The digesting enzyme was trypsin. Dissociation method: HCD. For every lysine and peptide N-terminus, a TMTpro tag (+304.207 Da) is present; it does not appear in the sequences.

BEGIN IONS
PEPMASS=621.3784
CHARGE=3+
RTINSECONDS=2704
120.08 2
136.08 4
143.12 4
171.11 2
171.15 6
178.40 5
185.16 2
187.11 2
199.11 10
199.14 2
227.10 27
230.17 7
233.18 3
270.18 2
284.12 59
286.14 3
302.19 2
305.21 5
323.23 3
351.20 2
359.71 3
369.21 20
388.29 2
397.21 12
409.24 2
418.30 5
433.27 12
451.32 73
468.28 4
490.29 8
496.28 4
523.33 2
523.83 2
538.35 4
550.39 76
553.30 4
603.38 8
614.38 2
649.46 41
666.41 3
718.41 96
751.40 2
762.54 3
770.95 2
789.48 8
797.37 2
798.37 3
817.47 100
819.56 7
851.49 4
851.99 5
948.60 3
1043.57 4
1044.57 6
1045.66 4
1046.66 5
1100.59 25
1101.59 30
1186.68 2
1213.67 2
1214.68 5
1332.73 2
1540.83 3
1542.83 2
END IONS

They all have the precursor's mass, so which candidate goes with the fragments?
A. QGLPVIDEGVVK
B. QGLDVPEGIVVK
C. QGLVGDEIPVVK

Candidate B.

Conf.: 99%
Peak labels: 143.12 GL-CO internal; 171.11 GL internal; 171.15 VV-CO internal; 199.11 PE-CO internal; 199.14 VV internal; 227.10 PE internal; 270.18 GIV internal; 284.12 PEG internal; 286.14 GLD internal; 305.21 whole tag; 397.21 PEGI internal; 433.27 b1; 451.32 y1; 490.29 b2; 496.28 PEGIV internal; 523.33 y7(2+); 523.83 y7(2+) isotope; 550.39 y2; 603.38 b3; 649.46 y3; 718.41 b4; 762.54 y4; 789.48 a5; 817.47 b5; 819.56 y5; 948.60 y6; 1043.57 b7; 1045.66 y7; 1046.66 y7 isotope; 1100.59 b8; 1101.59 b8 isotope; 1213.67 b9